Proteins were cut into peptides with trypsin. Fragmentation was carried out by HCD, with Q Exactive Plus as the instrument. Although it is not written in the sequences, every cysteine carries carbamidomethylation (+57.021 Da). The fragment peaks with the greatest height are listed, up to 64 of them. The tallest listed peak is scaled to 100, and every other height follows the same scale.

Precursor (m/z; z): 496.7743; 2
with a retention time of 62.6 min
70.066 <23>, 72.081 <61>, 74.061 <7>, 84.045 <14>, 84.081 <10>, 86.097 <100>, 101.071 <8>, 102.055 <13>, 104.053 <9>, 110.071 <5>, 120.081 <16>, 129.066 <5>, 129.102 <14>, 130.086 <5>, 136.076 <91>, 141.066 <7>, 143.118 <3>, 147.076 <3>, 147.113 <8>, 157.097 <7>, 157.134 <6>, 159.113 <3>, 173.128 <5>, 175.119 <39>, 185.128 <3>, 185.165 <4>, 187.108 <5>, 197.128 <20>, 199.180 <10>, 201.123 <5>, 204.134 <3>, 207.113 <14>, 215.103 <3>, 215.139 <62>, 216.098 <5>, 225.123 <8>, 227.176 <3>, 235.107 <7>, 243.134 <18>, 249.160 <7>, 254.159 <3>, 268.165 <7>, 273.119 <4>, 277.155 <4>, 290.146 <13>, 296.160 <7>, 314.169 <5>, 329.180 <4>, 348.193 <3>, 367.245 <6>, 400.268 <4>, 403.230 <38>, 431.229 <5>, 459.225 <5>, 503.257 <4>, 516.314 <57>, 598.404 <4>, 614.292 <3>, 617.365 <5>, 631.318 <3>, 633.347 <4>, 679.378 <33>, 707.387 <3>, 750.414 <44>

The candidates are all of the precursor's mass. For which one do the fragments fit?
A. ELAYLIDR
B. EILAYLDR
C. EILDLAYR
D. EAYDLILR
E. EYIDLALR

A - ELAYLIDR.

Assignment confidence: almost certain
Ion assignments: 84.045 imm(E-18) | 86.097 imm(L/I) | 102.055 a1 | 136.076 imm(Y) | 157.134 internal-LA-28 | 175.119 y1 | 185.128 internal-LA | 199.180 internal-LI-28 | 207.113 internal-AY-28 | 215.139 a2 | 225.123 b2-18 | 227.176 internal-LI | 235.107 internal-AY | 243.134 b2 | 249.160 internal-YL-28 | 273.119 y2-17 | 277.155 internal-YL | 290.146 y2 | 296.160 b3-18 | 314.169 b3 | 348.193 internal-LAY | 403.230 y3 | 459.225 b4-18 | 516.314 y4 | 679.378 y5 | 750.414 y6